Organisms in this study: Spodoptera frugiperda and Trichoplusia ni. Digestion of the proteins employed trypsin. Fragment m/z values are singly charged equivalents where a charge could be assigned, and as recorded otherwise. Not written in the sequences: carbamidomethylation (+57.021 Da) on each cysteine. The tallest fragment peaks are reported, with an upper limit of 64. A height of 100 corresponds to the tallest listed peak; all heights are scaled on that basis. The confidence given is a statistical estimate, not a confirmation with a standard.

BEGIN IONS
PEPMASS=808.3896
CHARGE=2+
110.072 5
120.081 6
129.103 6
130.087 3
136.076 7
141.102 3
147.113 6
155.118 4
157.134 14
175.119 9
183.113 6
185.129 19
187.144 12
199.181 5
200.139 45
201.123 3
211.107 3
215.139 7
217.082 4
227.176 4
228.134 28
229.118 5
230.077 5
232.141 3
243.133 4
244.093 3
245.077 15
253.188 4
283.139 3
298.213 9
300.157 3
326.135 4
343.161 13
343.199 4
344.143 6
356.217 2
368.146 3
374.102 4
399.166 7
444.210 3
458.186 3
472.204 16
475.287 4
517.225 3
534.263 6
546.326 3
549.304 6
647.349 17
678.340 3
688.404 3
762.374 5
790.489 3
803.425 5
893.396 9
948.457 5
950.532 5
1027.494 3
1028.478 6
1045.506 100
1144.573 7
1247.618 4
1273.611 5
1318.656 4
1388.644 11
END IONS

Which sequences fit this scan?
NIDEVPWDISQSGR
Probability: 0.99
Alternatives: none

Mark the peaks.
y1 175.119, int IS-H2O 183.113, a2 200.139, int IS 201.123, b2-NH3 211.107, int DE-CO 217.082, b2 228.134, int ID 229.118, y2 232.141, int DE 245.077, b3-NH3 326.135, b3 343.161, int DEV 344.143, int PWD 399.166, a4 444.210, b4 472.204, y5 534.263, y6 647.349, y7 762.374, y8 948.457, y9-H2O 1027.494, y9-NH3 1028.478, y9 1045.506, y10 1144.573, y11 1273.611, y12 1388.644

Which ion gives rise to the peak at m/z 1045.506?
m/z: 1045.506 | Ion: y9 | Description: the last 9 residues (PWDISQSGR), charge 1+